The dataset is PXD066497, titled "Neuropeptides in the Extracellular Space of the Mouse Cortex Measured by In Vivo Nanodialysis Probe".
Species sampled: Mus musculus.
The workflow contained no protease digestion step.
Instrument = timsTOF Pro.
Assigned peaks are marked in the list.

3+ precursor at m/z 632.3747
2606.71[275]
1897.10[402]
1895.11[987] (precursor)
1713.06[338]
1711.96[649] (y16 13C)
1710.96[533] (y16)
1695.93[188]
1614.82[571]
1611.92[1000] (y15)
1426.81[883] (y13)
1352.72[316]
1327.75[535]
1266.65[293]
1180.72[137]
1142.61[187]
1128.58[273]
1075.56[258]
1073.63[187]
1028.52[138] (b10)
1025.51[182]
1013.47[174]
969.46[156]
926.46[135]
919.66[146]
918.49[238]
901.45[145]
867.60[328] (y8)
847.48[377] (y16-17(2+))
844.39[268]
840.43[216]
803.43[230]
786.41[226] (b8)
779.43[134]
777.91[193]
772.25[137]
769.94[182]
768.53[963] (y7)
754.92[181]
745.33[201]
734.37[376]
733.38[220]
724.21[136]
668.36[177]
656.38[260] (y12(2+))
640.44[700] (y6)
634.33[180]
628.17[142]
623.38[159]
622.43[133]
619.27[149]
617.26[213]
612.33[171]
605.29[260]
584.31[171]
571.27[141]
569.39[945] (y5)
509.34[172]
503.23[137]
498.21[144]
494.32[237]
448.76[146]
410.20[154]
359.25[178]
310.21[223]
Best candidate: ALVGKDMANQVKAPLVLK
Posterior probability: 99%
PTMs: none; Monoisotopic mass: 1894.1074 Da; Precursor mass error: -2.7 ppm; Share of listed intensity explained: 42%; Cleavages seen: 9 of 17; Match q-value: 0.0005; Protein's organism: Mus musculus; Measured neutral mass: 1894.102 Da; Residues the ladder does not order: A1-L2, G4-K5, M7-A8, N9-Q10, P14-K18